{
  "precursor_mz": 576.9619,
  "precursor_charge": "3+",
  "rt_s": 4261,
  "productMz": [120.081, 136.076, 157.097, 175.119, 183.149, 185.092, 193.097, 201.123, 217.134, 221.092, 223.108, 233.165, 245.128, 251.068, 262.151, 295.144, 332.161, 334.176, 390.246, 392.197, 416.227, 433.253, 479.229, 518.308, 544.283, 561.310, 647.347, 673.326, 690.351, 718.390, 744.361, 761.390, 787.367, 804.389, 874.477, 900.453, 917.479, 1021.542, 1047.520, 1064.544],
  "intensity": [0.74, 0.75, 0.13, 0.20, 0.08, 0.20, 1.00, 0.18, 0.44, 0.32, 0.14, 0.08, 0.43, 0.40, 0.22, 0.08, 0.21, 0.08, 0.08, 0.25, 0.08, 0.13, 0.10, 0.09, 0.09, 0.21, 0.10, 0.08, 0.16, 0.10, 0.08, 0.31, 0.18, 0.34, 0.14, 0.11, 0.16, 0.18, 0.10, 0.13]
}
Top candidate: GYISPFFINEQK[Carbamyl]SR (90%)
Modified residues: carbamylation on K12 | Mass error: +0.4 ppm | Bonds covered: 10 of 13 | Organism: Salpingoeca rosetta | Neutral mass: 1727.864 Da
Peak identities:
m/z 120.081: imm F
m/z 136.076: imm Y
m/z 157.097: int. SP-CO
m/z 175.119: y1
m/z 185.092: int. SP
m/z 193.097: a2
m/z 201.123: int. IS
m/z 217.134: int. PF-CO
m/z 221.092: b2
m/z 245.128: int. PF
m/z 262.151: y2
m/z 295.144: int. FF
m/z 332.161: int. SPF
m/z 334.176: b3
m/z 392.197: int. PFF
m/z 416.227: y3-NH3
m/z 433.253: y3
m/z 479.229: int. SPFF
m/z 544.283: y4-NH3
m/z 561.310: y4
m/z 673.326: y5-NH3
m/z 690.351: y5
m/z 787.367: y6-NH3
m/z 804.389: y6
m/z 900.453: y7-NH3
m/z 917.479: y7
m/z 1047.520: y8-NH3
m/z 1064.544: y8

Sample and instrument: Protease: trypsin.